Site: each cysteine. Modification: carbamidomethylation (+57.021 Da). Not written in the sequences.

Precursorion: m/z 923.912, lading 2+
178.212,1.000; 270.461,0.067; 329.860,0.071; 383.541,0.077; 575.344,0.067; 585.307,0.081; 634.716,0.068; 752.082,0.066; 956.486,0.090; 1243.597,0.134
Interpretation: MDLDEDTAEK[GG]FYQK 0.60
Observed mass: 1845.809 Da
Fragment assignments: y4 at 585.307, y6 +EK[GG] at 956.486, y9 +DTA at 1243.597

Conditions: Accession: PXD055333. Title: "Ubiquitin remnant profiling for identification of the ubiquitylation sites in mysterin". In terms of species, the sample is from Homo sapiens. The sample: strain: HEK293T; material: cells; genotype: mysterin ATPase mutant (K2426A/K2775A) overexpression; extract: K-ε-GG ubiquitin remnant peptide enrichment. The peptides come from proteins digested with trypsin. The instrument was Orbitrap Fusion Lumos, and the fragmentation method was HCD.